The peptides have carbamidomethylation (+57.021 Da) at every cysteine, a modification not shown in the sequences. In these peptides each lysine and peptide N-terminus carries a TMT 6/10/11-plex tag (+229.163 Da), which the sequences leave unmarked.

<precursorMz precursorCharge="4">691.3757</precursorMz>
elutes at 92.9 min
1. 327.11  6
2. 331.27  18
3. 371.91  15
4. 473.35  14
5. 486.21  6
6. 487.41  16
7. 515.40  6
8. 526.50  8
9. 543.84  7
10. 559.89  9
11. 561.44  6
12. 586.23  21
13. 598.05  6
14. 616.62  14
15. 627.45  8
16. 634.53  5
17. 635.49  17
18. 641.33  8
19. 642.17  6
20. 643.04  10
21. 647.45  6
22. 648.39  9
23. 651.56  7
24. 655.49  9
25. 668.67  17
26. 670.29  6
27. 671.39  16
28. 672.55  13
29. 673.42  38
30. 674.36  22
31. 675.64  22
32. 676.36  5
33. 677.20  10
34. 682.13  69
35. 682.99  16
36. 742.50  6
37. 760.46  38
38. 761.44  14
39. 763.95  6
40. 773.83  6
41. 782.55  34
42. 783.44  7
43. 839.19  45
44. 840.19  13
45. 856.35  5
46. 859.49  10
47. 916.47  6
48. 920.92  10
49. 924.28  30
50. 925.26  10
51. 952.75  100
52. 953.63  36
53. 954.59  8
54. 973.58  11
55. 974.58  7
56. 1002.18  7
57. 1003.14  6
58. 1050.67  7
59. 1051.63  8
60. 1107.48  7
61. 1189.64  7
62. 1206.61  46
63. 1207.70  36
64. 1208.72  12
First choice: TLASSAVGGILDM(+15.99)IHHVEETAPLR [0.99]
Theoretical neutral mass: 2761.4636 Da
Mass error: +3.7 ppm
Bonds covered: 11 of 23
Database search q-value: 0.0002
Measured neutral mass: 2761.474 Da
Ion assignments:
b1 331.27
a3 or b9^2+ 487.41
b3 515.40
y9^2+ 526.50
y14^3+ 559.89
y16^3+ 616.62
y17^3+ 635.49
y11^2+ 651.56
y18^3+ 668.67
b5-18 671.39
b6-18 742.50
b6 760.46
b6 isotope 761.44
y13^2+ 782.55
y14^2+ 839.19
b15^2+ 856.35
b7 859.49
b8 916.47
y16^2+ 924.28
y17^2+ 952.75
b9 973.58
y18^2+ 1002.18
y9 1051.63
b21^2+ 1189.64

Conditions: Sample organism: Synechococcus elongatus PCC 7942 = FACHB-805. Sample details: strain: PCC 7942; time: dawn; extract: soluble supernatant fraction. Protein cleavage by trypsin. Measured on Orbitrap Fusion Lumos (CID). Expect fragment mass errors of up to 0.5 m/z.